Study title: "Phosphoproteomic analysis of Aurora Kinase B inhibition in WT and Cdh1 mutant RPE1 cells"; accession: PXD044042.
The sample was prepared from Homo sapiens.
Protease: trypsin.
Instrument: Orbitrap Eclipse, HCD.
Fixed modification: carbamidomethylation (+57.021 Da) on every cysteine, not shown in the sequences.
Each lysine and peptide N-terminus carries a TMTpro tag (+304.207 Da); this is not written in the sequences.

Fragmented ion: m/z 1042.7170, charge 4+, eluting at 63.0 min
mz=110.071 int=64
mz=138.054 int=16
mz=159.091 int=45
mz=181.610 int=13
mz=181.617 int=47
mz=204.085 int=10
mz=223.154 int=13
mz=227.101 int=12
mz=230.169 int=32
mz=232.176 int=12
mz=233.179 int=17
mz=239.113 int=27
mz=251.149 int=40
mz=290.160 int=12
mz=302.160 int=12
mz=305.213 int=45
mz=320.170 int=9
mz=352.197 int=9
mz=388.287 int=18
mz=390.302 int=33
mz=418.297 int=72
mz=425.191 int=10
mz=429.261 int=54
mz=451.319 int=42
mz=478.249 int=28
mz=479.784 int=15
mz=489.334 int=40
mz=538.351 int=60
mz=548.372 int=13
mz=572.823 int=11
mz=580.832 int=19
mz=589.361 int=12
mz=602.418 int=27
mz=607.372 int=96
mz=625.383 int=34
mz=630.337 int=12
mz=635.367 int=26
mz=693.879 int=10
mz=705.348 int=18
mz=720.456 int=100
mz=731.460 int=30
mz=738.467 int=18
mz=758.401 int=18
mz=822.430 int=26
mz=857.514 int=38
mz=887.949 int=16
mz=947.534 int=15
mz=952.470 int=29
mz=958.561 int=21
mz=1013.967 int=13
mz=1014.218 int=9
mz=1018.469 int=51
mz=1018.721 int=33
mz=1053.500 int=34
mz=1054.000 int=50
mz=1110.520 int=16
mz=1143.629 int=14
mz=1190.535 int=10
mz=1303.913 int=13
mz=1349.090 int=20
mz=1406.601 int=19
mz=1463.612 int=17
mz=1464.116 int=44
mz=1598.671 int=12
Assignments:
720.456  y4-H3PO4
607.372  y3-H3PO4
418.297  b1
110.071  immonium H
538.351  y2
429.261  y5-H3PO4 2+
1054.000  b16 2+ isotope
159.091  immonium W
305.213  tag ion
1464.116  b24 2+ isotope
451.319  y1
251.149  internal-HL
489.334  b2
857.514  y5-H3PO4
1053.500  b16 2+
390.302  a1
731.460  b4
952.470  b14 2+
478.249  y5 2+
239.113  internal-TH
602.418  b3
822.430  b12 2+
958.561  y6-H3PO4
580.832  b8 2+
705.348  y3
758.401  b11 2+
1463.612  b24 2+
887.949  b13 2+
1110.520  b17 2+
947.534  b6
479.784  y6-H3PO4 2+
1143.629  b8-NH3
223.154  internal-HL-CO
227.101  internal-PE
1598.671  b26-NH3 2+
630.337  y8-H3PO4 2+
572.823  y7-H3PO4 2+
425.191  internal-WTH
693.879  b10 2+
1190.535  b18 2+
352.197  internal-THL
Possible sequences: {"IALESEGRPEEQMESDNCSGGDDDWTHLS(ph)SK": 0.98}
Mods: phosphorylation on S29 | Chemical formula: C156[13C]14H266N43[15N]4O68PS2 | Theoretical neutral mass: 4166.8331 Da | Mass error: +1.4 ppm | Protein match: Sequestosome-1 (SQSTM1, Q13501) | Protein positions: 314-344 | Organism: Homo sapiens | Stretches of unproven order: S5-E6, G7-R8, P9-E10, S15-D16, S19-D24, W25-T26, H27-L28